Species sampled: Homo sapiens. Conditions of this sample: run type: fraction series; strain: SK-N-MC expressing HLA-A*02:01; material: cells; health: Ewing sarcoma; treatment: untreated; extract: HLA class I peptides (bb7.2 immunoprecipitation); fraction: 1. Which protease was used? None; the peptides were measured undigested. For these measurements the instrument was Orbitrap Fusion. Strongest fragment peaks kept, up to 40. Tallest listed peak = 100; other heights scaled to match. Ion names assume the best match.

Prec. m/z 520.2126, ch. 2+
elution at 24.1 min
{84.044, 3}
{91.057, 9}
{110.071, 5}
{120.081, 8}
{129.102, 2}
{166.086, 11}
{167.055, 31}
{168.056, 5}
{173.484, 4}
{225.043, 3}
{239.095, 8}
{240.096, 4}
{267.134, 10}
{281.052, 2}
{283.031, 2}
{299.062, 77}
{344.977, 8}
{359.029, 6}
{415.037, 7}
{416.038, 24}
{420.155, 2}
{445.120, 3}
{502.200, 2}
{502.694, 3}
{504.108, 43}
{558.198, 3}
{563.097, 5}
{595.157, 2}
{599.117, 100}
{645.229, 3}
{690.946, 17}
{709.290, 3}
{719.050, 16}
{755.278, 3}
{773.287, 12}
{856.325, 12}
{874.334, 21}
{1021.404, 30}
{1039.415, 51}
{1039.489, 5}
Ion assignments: y1 +F 166.086; y2 +T 267.134; b5 558.198; b6 +S 645.229; b7 +Q 773.287; b8 +T 874.334; b7-CH4SO 709.290; b7-H2O 755.278; b8-H2O 856.325; precursor 1039.415; immonium Q-NH3 84.044; immonium H 110.071; immonium F 120.081
Suggested sequence: AM[+15.9949]HSDSQTF
P(correct): 99%
Elemental formula: C42H62N12O17S
Monoisotopic mass: 1038.4077 Da
Precursor error: +2.9 ppm
Explained intensity: 26%
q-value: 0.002
Protein match: Calpain-7 (CAPN7, Q9Y6W3)
Location: 409-417
Observed mass: 1038.411 Da
Stretches of unproven order: A1-D5